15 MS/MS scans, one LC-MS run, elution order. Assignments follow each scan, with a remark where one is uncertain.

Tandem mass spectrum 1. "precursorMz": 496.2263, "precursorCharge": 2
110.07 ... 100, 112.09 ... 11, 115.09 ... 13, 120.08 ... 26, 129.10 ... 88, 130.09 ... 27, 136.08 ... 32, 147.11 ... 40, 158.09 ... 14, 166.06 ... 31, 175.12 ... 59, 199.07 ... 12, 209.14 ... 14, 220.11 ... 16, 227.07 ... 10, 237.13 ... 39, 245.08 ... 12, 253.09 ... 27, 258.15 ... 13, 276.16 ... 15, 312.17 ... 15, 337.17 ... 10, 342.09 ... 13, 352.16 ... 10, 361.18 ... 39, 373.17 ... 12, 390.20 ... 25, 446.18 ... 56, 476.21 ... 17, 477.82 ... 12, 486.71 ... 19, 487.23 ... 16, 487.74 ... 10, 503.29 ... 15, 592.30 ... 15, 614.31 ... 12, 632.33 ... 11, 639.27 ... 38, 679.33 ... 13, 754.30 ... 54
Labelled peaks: y1-H2O = 129.10; y1-NH3 = 130.09; y1 = 147.11; b2-NH3 = 227.07; y2-H2O = 258.15; y2 = 276.16; b3-NH3 = 342.09; y3-NH3 = 373.17; y3 = 390.20; y4 = 503.29; y5 = 632.33
Proposed sequence: QDDELNEK via the M+1 peak [0.98]
Species: Bombyx mori

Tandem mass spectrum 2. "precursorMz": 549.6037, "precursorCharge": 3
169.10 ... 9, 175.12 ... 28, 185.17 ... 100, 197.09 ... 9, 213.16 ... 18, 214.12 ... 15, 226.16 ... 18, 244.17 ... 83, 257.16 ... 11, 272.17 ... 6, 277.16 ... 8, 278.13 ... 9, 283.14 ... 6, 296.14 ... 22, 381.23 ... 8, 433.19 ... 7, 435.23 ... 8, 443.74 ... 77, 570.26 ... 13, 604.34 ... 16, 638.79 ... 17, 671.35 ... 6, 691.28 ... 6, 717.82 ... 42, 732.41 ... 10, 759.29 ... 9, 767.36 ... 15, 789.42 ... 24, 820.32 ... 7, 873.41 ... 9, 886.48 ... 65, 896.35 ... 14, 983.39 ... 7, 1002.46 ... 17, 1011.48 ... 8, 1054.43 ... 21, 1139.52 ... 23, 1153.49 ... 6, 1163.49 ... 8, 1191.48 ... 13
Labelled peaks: a2 = 185.17; b2 = 213.16; y2-H2O = 226.16; y2 = 244.17; int SAH-H2O = 278.13; int SAH = 296.14; y3 = 381.23; int SAHH = 433.19; y9++ = 570.26; y10++ = 638.79; y12++ = 717.82; y13++ = 767.36; y7 = 873.41; y8 = 1002.46; y9 = 1139.52
Proposed sequence: LVSAHHEEEYAHPK [0.99]

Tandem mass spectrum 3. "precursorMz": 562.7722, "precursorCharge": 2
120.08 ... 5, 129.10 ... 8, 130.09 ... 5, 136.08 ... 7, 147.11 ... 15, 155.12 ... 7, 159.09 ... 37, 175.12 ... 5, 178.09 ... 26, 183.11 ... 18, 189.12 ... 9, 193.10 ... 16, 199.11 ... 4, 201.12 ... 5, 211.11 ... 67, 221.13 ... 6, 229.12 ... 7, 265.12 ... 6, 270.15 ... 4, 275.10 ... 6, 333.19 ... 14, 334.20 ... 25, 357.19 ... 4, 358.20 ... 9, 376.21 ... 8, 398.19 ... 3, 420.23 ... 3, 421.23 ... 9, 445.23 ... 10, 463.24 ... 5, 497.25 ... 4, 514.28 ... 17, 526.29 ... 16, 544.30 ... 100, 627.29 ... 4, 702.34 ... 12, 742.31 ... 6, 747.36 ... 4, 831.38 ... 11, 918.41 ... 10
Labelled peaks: y1 = 175.12; b2 = 199.11; b3 = 270.15; y5 = 627.29; y6 = 742.31
Proposed sequence: [Acetyl]-VGALDADEHR [0.35] or none of these [0.65]

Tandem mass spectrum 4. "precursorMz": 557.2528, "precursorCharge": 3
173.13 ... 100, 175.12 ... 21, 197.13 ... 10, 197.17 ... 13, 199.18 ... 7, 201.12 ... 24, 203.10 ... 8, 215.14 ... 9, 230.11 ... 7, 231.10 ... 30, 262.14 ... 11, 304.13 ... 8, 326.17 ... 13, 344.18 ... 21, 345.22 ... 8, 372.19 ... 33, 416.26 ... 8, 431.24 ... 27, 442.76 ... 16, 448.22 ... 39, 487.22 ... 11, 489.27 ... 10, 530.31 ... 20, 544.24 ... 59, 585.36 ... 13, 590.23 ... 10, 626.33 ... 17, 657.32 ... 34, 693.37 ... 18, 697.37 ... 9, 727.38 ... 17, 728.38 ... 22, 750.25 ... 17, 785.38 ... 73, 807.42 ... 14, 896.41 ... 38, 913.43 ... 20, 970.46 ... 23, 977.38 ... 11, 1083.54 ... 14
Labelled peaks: y1 = 175.12; b3++ = 231.10; y3 = 431.24; y4 = 530.31; b4 = 590.23; y5 = 693.37; b5 = 750.25; y6 = 807.42; b7 = 977.38
Proposed sequence: [Acetyl]-DRM[Oxidation]EC[Carbamidomethyl]LNYVQQR [0.75] or none of these [0.25]

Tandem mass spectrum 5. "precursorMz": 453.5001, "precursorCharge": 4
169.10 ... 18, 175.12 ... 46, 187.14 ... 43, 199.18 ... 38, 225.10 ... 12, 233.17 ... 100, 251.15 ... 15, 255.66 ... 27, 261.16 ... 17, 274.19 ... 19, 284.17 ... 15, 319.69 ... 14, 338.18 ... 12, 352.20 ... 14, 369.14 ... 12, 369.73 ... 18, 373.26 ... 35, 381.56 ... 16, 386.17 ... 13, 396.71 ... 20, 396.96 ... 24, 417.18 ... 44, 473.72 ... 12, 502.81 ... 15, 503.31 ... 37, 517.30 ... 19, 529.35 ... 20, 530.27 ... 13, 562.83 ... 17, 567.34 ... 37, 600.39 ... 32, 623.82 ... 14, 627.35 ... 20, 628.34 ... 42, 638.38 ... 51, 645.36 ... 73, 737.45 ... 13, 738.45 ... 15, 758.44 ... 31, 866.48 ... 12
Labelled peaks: y1 = 175.12; a2 = 199.18; y4++ = 255.66; y2 = 274.19; y5++ = 284.17; y6++ = 319.69; int LHS = 338.18; y3 = 373.26; y14++++ = 396.71; y14++++ isotope = 396.96; b9++ = 530.27; y5 = 567.34; y11++ = 623.82; y6 = 638.38; y8 = 866.48
Proposed sequence: LLHSIHDQDIAGHVVR via the M+1 peak [0.99]
Species: Bombyx mori

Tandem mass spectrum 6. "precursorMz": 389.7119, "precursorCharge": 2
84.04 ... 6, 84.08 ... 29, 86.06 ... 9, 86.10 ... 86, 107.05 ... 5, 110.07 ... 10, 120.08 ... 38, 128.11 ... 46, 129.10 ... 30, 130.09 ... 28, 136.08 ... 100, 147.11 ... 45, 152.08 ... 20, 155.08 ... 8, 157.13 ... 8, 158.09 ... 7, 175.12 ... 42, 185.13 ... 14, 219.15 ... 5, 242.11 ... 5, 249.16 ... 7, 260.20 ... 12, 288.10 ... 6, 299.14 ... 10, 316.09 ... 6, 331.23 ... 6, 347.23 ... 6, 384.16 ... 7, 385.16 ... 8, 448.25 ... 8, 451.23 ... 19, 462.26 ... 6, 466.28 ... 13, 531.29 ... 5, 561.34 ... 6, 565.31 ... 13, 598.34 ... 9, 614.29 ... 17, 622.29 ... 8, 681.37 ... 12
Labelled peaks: b2 = 155.08; y1-NH3 = 158.09; y1 = 175.12; b3 = 242.11; y4 = 466.28; y7 = 681.37
Proposed sequence: PGSAPPPR [0.75] or none of these [0.25]

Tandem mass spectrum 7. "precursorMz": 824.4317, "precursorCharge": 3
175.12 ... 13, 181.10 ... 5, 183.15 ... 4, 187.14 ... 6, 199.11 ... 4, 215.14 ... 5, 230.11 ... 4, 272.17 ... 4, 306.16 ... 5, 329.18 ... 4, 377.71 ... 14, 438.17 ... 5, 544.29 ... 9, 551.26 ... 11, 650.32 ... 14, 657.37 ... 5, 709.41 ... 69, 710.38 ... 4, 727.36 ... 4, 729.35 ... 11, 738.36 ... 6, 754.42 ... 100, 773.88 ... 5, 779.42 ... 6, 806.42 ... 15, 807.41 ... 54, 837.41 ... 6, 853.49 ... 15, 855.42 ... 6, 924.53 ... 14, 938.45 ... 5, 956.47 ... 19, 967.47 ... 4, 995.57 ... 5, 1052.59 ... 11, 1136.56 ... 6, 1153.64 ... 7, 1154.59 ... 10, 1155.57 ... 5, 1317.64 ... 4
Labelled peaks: y1 = 175.12; int PT-H2O = 181.10; int PT = 199.11; int GAT = 230.11; y2 = 272.17; b3 = 329.18; y7++ = 377.71; y5 = 544.29; y6 = 657.37; b7 = 727.36; b15-H2O++ = 729.35; b15++ = 738.36; y7 = 754.42; b16++ = 773.88; b9-H2O = 837.41; y8 = 853.49; b9 = 855.42; y9 = 924.53; b10-H2O = 938.45; b10 = 956.47; y10 = 995.57; y11 = 1052.59; b12-H2O = 1136.56; y12 = 1153.64; b13 = 1317.64
Proposed sequence: KAEPTAEGATPTYTGAAVPLGSQPR via the M+1 peak [0.90]
Species: Bombyx mori

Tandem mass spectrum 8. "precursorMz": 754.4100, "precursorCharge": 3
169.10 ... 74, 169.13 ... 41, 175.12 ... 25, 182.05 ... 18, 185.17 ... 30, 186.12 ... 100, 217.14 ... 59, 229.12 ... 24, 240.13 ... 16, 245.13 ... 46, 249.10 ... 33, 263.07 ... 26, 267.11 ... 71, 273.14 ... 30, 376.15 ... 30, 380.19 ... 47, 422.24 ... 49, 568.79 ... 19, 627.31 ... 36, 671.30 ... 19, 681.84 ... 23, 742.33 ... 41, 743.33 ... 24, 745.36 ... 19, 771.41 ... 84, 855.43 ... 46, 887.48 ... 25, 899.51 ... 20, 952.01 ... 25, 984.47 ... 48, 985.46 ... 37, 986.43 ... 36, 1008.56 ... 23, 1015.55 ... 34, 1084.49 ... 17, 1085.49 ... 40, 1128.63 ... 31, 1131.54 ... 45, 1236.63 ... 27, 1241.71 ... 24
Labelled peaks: y1 = 175.12; y3-H2O++ = 186.12; a2 = 217.14; b2 = 245.13; b7++ = 422.24; y7 = 771.41; y16++ = 887.48; y8 = 899.51; y17++ = 952.01; y18++ = 1008.56
Proposed sequence: LMIELDKFSQGVKPGNNTIR via the M+1 peak [0.90]

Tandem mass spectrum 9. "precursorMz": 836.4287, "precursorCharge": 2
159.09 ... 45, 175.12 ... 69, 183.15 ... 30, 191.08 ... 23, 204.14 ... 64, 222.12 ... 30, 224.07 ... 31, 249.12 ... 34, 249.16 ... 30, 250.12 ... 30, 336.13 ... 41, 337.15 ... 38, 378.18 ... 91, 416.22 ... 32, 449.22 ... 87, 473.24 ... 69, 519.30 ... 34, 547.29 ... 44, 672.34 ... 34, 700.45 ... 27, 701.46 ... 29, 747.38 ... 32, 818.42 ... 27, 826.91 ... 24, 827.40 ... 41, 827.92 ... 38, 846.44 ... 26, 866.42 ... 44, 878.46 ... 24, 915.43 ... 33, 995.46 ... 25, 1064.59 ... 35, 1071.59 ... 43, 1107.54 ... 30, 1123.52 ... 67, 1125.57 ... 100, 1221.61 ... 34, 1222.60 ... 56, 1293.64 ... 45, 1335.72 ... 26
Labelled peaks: Imm-W = 159.09; y2 = 204.14; b3 = 337.15; y4 = 416.22; y9-H2O++ = 449.22; y5 = 473.24; b5 = 547.29; y7 = 672.34; p-NH3++ = 827.92; y9 = 915.43; b10 = 1071.59; y11-H2O = 1107.54; y11 = 1125.57; y12-NH3 = 1221.61; y13 = 1335.72
Proposed sequence: KGEPLPLGWAQGPDGK + a sodium ion in place of a proton (+21.982 Da) (site open) [0.40] or none of these [0.60]

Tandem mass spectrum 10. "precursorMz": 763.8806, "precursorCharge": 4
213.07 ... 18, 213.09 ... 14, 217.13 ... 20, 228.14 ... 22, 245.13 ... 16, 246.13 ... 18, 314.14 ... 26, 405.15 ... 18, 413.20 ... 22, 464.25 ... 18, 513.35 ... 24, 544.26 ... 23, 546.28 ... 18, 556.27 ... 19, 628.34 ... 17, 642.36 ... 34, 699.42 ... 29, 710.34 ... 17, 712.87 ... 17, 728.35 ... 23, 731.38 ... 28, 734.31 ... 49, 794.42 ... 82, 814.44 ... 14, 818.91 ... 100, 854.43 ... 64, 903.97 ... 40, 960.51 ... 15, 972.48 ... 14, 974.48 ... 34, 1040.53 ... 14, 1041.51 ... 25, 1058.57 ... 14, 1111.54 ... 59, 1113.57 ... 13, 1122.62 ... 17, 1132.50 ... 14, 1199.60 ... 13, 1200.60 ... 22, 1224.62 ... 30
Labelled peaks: int DP = 213.09; int PF-CO = 217.13; int PF = 245.13; y4 = 513.35; b5 = 544.26; y14+++ = 546.28; y9++ = 556.27; y6 = 699.42; b7-H2O = 710.34; y12++ = 712.87; b7 = 728.35; y7 = 814.44; y14++ = 818.91; y15++ = 854.43; y16++ = 903.97; y17++ = 960.51; b9 = 972.48; y8 = 974.48; y18++ = 1040.53; y9 = 1111.54; b10 = 1132.50; y10 = 1224.62
Proposed sequence: VVETDPSPFC[Carbamidomethyl]IVAPDTVIHC[Carbamidomethyl]DGEPIKR via the M+1 peak [0.99]
Species: Bombyx mori

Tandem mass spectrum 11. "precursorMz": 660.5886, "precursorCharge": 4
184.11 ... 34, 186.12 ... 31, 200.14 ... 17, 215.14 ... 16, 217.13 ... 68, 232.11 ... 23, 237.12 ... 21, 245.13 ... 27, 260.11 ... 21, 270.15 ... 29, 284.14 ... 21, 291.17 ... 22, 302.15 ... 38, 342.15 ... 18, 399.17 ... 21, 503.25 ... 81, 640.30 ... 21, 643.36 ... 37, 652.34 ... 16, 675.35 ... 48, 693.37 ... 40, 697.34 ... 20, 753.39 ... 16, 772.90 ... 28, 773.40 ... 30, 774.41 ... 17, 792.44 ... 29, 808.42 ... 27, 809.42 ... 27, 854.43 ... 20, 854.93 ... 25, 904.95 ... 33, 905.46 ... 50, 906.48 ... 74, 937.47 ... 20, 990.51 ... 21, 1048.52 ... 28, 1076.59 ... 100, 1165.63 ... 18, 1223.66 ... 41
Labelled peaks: a2 = 232.11; b2 = 260.11; y3 = 291.17; b3-NH3 = 342.15; b4-NH3 = 399.17; y5 = 503.25; y6 = 640.30; b7-H2O = 697.34; y7 = 753.39; y15++ = 772.90; y15++ isotope = 773.40; y16++ = 854.43; y16++ isotope = 854.93; y17++ = 904.95; y17++ isotope = 905.46; b19-NH3++ = 990.51; y11 = 1165.63
Proposed sequence: QMVGIEGITYAGNHGLEILHPDGSK via the M+3 peak [0.90]

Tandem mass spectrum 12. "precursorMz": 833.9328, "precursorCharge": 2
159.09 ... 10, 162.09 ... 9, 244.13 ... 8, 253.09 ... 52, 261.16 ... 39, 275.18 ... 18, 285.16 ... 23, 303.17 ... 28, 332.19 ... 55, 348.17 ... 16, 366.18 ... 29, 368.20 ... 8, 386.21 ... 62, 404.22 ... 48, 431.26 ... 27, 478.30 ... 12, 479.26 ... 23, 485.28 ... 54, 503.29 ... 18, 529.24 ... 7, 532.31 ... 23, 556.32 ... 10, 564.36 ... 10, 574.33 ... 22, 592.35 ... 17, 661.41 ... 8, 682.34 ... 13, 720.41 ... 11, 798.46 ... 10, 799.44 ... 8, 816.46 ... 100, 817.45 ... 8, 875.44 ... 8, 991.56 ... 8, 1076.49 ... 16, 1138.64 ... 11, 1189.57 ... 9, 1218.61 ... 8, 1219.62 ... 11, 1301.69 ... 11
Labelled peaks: b2 = 253.09; b3-H2O = 348.17; b3 = 366.18; y4 = 478.30; b4 = 529.24; y10 = 991.56; b10 = 1076.49; y11 = 1138.64; b11 = 1189.57; y12 = 1301.69
Proposed sequence: HDIYFANSAGIFALK [0.40] or none of these [0.60]

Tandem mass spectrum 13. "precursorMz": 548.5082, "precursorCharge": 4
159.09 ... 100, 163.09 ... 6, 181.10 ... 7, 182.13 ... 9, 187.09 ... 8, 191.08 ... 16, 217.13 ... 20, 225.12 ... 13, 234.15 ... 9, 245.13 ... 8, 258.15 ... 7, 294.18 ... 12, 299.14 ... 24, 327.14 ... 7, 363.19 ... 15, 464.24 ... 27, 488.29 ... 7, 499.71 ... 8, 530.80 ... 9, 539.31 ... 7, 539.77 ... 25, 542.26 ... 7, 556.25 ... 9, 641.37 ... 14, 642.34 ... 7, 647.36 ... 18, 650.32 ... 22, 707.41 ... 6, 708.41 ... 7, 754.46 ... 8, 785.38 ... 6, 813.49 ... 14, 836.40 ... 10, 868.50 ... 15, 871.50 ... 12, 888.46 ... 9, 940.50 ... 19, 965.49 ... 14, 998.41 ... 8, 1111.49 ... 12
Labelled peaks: Imm-W = 159.09; int PF-CO = 217.13; int PF = 245.13; y2-H2O = 258.15; a2 = 299.14; b2 = 327.14; y3 = 363.19; y4 = 464.24; b7++ = 499.71; b8++ = 556.25; y5 = 650.32; y6 = 836.40; b7 = 998.41; b8 = 1111.49
Proposed sequence: YYYFHSHLPFWWTSEK [0.90]

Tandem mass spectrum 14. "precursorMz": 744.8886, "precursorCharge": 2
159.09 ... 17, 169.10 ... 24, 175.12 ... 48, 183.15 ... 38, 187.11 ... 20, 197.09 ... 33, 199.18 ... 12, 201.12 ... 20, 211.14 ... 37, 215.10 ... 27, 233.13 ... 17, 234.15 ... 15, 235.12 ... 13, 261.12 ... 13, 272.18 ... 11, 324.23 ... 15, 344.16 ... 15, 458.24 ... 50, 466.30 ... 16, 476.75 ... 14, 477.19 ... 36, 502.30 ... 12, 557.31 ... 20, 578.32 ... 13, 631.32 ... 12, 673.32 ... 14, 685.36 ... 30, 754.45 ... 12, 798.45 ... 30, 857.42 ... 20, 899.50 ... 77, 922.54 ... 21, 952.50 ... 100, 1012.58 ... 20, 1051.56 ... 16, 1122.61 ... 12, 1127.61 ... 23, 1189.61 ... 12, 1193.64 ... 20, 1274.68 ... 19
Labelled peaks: int PA = 169.10; y1 = 175.12; a2 = 187.11; b2-H2O = 197.09; b2 = 215.10; y4 = 458.24; y5 = 557.31; b6-H2O = 673.32; y6 = 685.36; y7 = 798.45; y8 = 899.50; y9 = 1012.58; y10 = 1127.61; y11 = 1274.68
Proposed sequence: [Acetyl]-ATFDITLQVPADR [0.85] or none of these [0.15]
Species: Bombyx mori

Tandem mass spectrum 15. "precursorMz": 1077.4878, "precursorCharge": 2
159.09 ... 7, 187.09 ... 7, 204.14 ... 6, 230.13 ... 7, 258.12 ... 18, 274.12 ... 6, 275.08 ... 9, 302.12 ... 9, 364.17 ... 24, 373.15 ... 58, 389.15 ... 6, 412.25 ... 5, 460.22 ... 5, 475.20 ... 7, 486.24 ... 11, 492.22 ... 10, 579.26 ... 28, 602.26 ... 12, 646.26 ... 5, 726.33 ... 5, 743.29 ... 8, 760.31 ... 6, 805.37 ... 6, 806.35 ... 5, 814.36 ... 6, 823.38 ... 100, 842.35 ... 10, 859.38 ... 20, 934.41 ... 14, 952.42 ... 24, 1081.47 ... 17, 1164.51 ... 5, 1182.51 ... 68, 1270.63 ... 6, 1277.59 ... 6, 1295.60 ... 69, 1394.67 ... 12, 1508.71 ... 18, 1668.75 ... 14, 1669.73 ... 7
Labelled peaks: Imm-W = 159.09; y2 = 204.14; a2 = 230.13; b2 = 258.12; int LC[Carbamidomethyl] = 274.12; int C[Carbamidomethyl]N = 275.08; int WD = 302.12; y3 = 364.17; b3 = 373.15; int DLC[Carbamidomethyl] = 389.15; int PFSQ = 460.22; y4-NH3 = 475.20; b4 = 486.24; y4 = 492.22; y5 = 579.26; b5 = 646.26; y6 = 726.33; b6-NH3 = 743.29; b6 = 760.31; y7-H2O = 805.37; y7-NH3 = 806.35; y7 = 823.38; b7-NH3 = 842.35; b7 = 859.38; y8-H2O = 934.41; y8 = 952.42; y9 = 1081.47; y10-H2O = 1164.51; y10 = 1182.51; y11-H2O = 1277.59; y11 = 1295.60; y12 = 1394.67; y13 = 1508.71; y14 = 1668.75
Proposed sequence: AWDLC[Carbamidomethyl]NVITEEPFSQC[Carbamidomethyl]GK [0.75] or none of these [0.25]

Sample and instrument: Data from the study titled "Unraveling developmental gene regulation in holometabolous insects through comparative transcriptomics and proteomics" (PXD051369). Derived from Bombyx mori. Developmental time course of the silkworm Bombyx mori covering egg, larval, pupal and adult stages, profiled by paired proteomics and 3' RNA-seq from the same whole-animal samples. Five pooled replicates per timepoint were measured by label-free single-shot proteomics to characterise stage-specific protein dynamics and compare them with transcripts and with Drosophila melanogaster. The sample was digested using trypsin. Recorded with HCD fragmentation (instrument: Orbitrap Exploris 480).